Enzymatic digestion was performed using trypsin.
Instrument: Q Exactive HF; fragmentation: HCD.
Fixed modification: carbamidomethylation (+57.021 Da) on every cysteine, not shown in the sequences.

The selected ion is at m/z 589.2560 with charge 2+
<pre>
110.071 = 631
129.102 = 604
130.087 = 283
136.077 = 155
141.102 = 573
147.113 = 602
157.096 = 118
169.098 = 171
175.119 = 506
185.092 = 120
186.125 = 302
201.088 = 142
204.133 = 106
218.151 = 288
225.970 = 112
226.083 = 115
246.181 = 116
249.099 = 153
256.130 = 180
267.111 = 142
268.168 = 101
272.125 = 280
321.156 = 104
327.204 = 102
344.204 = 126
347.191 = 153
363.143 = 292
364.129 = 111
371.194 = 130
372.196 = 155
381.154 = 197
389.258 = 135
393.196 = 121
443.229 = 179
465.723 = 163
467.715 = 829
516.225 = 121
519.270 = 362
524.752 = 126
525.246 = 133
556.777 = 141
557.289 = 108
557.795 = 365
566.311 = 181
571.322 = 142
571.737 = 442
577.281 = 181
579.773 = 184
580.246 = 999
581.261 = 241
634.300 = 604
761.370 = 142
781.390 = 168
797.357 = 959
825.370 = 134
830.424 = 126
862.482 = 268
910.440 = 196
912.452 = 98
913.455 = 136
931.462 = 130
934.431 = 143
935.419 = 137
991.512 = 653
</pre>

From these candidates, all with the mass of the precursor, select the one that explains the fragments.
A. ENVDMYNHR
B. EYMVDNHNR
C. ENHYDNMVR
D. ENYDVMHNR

Answer: C, ENHYDNMVR. b and y ions with a match: 3 for A, 1 for B, 7 for C and 3 for D.

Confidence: confident
Fragment annotation:
y1+	175.12
y4+	519.27
y5+	634.30
y6+	797.36
y7+	934.43
y7++	467.72
b3+	381.15
y8-NH3++	516.23
b2-H2O+	226.08
b3-H2O+	363.14
b3-NH3+	364.13
prec-H2O++	580.25
H immonium	110.07
Y immonium	136.08